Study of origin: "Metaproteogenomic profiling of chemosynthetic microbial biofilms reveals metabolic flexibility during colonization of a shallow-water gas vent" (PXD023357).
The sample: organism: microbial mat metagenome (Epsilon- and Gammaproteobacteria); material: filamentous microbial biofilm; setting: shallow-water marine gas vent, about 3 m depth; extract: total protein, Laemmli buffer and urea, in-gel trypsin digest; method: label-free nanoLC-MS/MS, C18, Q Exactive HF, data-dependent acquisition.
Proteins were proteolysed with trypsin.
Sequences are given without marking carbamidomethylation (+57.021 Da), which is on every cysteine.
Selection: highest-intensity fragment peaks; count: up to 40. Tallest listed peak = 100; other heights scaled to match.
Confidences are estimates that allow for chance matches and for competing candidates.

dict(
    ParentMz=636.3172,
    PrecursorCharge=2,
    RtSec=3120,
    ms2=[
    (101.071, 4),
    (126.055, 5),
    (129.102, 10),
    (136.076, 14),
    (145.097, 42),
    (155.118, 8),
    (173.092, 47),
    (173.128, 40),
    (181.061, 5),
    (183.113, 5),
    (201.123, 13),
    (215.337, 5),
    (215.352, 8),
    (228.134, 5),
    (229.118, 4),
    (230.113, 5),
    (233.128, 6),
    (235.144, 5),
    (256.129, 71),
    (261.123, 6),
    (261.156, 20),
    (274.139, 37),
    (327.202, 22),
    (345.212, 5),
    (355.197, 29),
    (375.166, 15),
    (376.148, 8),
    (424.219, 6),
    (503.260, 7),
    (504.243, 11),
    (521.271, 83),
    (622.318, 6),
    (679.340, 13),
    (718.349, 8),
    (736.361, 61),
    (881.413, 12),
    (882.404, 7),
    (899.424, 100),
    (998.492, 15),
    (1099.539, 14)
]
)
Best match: TATVYGGTPYNK (0.99)
Chemical formula: C57H86N14O19; Backbone bonds with an ion: 9 of 11; Precursor neutral mass: 1270.620 Da; Order not shown by the fragments: T1-A2, N11-K12
Peak assignments:
- y8, 899.42
- y4, 521.27
- b3-H2O, 256.13
- y7, 736.36
- b2, 173.09
- a2, 145.10
- int TV-CO, 173.13
- b3, 274.14
- b4-H2O, 355.20
- y2, 261.16
- int PYN, 375.17
- y9, 998.49
- imm. Y, 136.08
- y10, 1099.54
- int TV, 201.12
- y6, 679.34
- y8-H2O, 881.41
- y4-NH3, 504.24
- y1-H2O, 129.10
- y7-H2O, 718.35
- y4-H2O, 503.26
- y8-NH3, 882.40
- y3, 424.22
- int PY-CO, 233.13
- int PY, 261.12
- y5, 622.32
- int TV-H2O, 183.11